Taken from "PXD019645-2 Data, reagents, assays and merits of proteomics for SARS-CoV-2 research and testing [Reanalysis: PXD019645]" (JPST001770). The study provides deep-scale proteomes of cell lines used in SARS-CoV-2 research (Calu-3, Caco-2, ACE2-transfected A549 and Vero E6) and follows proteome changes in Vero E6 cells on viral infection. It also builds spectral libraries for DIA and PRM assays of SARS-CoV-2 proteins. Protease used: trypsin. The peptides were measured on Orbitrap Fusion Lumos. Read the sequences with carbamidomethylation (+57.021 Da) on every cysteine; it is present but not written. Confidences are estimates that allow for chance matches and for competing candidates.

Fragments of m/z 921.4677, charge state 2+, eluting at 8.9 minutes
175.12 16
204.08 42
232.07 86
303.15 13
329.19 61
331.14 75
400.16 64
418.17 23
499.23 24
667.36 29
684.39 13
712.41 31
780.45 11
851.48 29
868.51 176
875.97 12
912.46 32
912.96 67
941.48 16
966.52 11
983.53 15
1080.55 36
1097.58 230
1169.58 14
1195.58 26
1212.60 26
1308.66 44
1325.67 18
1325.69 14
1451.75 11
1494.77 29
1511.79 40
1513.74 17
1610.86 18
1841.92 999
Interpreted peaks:
m/z 175.12: y1 +R
m/z 329.19: y3 +PG
m/z 684.39: y6 +AQR
m/z 868.51: y8 +AL
m/z 983.53: y9 +D
m/z 1097.58: y10 +N
m/z 1212.60: y11 +D
m/z 1325.69: y12 +L
m/z 1511.79: y14 +SV
m/z 1610.86: y15 +V
m/z 232.07: b2 +CA
m/z 331.14: b3 +V
m/z 418.17: b4 +S
m/z 1513.74: b14
m/z 667.36: y6-NH3
m/z 780.45: y7-NH3
m/z 851.48: y8-NH3
m/z 1080.55: y10-NH3
m/z 1195.58: y11-NH3
m/z 1308.66: y12-NH3
m/z 1494.77: y14-NH3
m/z 400.16: b4-H2O
m/z 499.23: b5-H2O
m/z 204.08: a2
m/z 303.15: a3
m/z 912.46: p-H2O^2
m/z 912.96: p-NH3^2
m/z 1841.92: p
Best hit: CAVSVLDNDALAQRPGR
Chance of being right: 0.99
Theoretical neutral mass: 1840.9214 Da | Share of listed intensity explained: 95% | Bonds covered: 11 of 16 | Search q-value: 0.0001 | Measured neutral mass: 1840.921 Da | Order not fixed by the main ion series: C1-A2, A10-L11, A12-R14, P15-G16